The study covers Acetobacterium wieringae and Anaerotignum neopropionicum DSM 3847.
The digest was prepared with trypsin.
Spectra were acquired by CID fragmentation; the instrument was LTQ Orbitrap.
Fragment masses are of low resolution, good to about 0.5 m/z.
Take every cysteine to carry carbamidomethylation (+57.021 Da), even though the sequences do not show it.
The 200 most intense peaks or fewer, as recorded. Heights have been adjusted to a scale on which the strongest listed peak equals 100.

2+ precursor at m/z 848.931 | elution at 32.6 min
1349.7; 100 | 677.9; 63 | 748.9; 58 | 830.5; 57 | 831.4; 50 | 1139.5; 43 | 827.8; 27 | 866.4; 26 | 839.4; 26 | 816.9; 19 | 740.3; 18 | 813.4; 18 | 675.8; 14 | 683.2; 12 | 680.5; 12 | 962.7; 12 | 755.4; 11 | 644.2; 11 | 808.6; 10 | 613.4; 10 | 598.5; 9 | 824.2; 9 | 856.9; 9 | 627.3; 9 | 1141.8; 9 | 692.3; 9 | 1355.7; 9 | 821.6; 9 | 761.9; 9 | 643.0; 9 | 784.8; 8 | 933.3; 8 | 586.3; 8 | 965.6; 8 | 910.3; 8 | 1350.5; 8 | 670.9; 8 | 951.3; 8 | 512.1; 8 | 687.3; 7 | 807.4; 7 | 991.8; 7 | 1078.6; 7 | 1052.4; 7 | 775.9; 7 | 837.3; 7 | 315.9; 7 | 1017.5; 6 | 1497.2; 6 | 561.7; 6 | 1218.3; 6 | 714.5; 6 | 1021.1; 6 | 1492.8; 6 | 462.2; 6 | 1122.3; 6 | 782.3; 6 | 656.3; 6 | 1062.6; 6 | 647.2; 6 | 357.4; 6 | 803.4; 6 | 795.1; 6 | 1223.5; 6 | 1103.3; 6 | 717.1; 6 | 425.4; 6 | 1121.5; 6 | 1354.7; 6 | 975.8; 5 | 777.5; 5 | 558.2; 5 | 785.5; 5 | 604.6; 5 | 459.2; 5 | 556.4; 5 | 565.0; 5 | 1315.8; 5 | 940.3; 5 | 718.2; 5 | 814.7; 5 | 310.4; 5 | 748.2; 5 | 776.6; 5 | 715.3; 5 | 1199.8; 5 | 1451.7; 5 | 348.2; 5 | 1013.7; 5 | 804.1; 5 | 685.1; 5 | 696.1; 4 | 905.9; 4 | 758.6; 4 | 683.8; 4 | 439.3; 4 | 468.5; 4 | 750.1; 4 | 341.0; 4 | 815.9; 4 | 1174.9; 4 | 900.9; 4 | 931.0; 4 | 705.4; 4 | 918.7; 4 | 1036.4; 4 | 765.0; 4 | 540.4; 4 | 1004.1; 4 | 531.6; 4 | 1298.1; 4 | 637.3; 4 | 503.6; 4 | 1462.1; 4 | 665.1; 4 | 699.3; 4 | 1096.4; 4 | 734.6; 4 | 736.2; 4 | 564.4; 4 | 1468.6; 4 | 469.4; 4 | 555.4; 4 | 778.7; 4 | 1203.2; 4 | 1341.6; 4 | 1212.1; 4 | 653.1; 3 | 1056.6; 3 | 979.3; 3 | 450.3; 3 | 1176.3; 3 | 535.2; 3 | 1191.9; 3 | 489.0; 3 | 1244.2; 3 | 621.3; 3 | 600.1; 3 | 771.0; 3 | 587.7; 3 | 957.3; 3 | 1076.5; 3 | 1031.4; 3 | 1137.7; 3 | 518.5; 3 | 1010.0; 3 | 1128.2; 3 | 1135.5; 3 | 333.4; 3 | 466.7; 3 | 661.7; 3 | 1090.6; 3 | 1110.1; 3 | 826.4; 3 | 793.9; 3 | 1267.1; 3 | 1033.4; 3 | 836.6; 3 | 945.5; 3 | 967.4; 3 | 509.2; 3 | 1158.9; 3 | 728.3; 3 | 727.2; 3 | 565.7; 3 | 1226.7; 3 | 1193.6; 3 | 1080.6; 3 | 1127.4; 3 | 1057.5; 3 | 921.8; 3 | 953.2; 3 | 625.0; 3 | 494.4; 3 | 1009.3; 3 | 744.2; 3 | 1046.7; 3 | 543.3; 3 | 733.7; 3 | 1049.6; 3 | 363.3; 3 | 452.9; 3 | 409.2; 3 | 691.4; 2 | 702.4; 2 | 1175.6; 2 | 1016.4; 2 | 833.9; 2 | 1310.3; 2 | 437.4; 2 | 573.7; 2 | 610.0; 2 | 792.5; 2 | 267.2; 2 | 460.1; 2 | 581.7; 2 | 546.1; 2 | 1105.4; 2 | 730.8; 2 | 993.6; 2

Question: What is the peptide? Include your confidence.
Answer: VTM(ox)PISSVSVDAFEAK (99%)

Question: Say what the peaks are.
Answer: 680.5 y6, 866.4 y8 +SV, 965.6 y9 +V, 1139.5 y11 +SS, 1349.7 y13 +PI, 675.8 y13(2+), 748.9 y14(2+) +M(ox), 558.2 b5, 1017.5 b10, 1121.5 y11-H2O, 627.3 b6-H2O, 813.4 b8-H2O

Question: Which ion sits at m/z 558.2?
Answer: The identity of the m/z 558.2 peak is b5: the first 5 residues (VTMPI), charge 1+.